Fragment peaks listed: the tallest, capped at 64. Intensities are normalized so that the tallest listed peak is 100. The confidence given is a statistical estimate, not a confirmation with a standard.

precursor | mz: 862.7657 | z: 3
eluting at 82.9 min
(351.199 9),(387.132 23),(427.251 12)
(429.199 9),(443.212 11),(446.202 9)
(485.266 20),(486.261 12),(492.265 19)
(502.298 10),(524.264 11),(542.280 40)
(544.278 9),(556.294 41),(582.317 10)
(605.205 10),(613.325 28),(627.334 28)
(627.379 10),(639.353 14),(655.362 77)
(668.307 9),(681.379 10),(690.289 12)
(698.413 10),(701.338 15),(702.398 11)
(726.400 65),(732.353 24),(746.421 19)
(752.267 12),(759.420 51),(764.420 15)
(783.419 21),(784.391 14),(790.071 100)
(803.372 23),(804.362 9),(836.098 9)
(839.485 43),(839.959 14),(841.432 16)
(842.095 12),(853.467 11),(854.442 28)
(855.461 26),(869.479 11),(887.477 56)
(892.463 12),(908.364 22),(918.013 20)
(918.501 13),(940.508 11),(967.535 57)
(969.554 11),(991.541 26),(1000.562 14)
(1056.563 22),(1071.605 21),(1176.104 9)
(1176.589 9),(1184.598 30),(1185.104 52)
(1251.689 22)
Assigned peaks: [(502.298, "y4"), (639.353, "y5"), (854.442, "y7"), (967.535, "y8"), (1251.689, "y11"), (726.400, "y13(2+)"), (783.419, "y14(2+)"), (839.959, "y15(2+)"), (918.013, "y17(2+)"), (991.541, "y18(2+)"), (1184.598, "y21(2+)"), (790.071, "y21(3+)"), (605.205, "b5"), (752.267, "b6"), (908.364, "b8"), (485.266, "y4-17"), (582.317, "y10-17(2+)"), (1176.104, "y21-17(2+)"), (841.432, "prec-64(3+)"), (387.132, "internal PC(cam)E"), (690.289, "internal PC(cam)EFGV"), (1185.104, "y21(2+) 13C")]
Candidate sequences:
#1 M(ox)APC(cam)EFGVLNSLANVLSQHLNQK - 99%
PTMs: oxidation on M1 and carbamidomethylation on C4 | Monoisotopic mass: 2585.2730 Da | Error: +0.9 ppm | Intensity explained: 42% | Backbone bonds with an ion: 11 of 22 | Source protein: HLA class II histocompatibility antigen, DM beta chain (HLA-DMB, P28068) | Location: 61-83 | Organism: Homo sapiens | Neutral mass: 2585.275 Da | Stretches of unproven order: M1-A2, P3-E5, G7-V8, S11-L12, A13-V15, S17-Q18, L20-K23
Looks chimeric with: IEIEAVAIQGPLTTASL (2+, m/z 863.48): y5 492.265, b5 556.294, b6 655.362, y7 702.398, y8 759.420, b8 839.485, y9 887.477, y10 1000.562, y11 1071.605

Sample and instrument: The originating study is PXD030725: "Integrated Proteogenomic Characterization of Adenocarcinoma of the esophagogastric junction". The origin of the sample is Homo sapiens. Tissue ground under liquid nitrogen, lysed, TCA precipitated, trypsin digested; phosphopeptides enriched by IMAC; nanoElute reversed-phase gradient, timsTOF Pro in PASEF mode. Experimental condition: material: esophagogastric junction tissue. The peptides result from digestion with trypsin.